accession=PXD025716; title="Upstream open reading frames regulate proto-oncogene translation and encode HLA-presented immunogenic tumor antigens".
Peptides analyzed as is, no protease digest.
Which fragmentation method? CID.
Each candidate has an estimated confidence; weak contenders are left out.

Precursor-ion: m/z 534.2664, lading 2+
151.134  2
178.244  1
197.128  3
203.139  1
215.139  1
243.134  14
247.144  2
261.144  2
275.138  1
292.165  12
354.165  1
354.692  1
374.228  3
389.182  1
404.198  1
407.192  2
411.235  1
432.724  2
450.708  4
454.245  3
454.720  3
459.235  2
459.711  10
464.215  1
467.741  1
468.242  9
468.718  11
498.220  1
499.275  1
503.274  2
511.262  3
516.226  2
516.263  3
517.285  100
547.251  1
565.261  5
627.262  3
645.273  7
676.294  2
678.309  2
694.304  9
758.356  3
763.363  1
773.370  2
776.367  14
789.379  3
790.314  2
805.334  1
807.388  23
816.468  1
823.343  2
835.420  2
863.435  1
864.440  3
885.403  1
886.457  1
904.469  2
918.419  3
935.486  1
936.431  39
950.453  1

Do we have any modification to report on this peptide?
No reportable modification.

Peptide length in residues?
Residue count: 9.

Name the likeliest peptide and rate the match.
  YKDGTELEL (99%)

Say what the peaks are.
- 261.144: y2
- 374.228: y3
- 503.274: y4
- 776.367: y7
- 904.469: y8
- 292.165: b2
- 407.192: b3
- 464.215: b4
- 565.261: b5
- 694.304: b6
- 807.388: b7
- 404.198: b7 2+
- 936.431: b8
- 468.718: b8 2+
- 243.134: y2-H2O
- 758.356: y7-H2O
- 886.457: y8-H2O
- 275.138: b2-NH3
- 389.182: b3-H2O
- 547.251: b5-H2O
- 676.294: b6-H2O
- 789.379: b7-H2O
- 918.419: b8-H2O
- 459.711: b8-H2O 2+

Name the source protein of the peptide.
Delta(14)-sterol reductase LBR (LBR, Q14739), residues 41 to 49.

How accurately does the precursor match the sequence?
m/z (calc) = 534.2664; error = 0.0 ppm.

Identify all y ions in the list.
y2, y3, y4, y7 and y8.